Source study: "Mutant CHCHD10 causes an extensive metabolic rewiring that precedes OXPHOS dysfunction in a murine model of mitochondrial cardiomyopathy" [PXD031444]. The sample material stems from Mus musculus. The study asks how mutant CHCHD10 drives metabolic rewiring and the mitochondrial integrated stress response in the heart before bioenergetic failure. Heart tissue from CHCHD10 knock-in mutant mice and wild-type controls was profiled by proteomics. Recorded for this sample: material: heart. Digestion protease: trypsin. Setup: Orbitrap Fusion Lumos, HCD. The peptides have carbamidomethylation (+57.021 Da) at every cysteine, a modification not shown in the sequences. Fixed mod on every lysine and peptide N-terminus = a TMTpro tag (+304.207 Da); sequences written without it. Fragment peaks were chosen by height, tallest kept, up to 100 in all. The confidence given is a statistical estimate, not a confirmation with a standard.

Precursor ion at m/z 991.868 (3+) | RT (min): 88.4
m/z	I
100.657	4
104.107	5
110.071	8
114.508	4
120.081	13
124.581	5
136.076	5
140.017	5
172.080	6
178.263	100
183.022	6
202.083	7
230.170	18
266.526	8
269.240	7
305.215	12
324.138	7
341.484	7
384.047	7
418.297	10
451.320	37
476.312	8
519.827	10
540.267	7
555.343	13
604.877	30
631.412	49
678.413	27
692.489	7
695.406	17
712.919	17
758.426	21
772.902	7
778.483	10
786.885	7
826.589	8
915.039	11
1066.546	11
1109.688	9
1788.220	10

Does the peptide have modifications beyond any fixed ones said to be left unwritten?
Affirmative: oxidation on M16.

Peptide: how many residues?
The peptide has 17 residues.

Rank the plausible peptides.
KVDSAVFCLCLDDFPM[+15.9949]K (good)

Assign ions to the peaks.
F immonium 120.081, cleaved tag 305.215, y1 451.320, b3(2+) 476.312, b4(2+) 519.827, b5(2+) 555.343, b6(2+) 604.877, y3-CH4SO 631.412, b7(2+) 678.413, y3 695.406, b8(2+) 758.426, b13(2+) 1066.546, b5 1109.688

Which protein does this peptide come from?
Carnitine O-palmitoyltransferase 2, mitochondrial (Cpt2, P52825), residues 317 to 333.

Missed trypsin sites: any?
Total missed: 1 (after K1).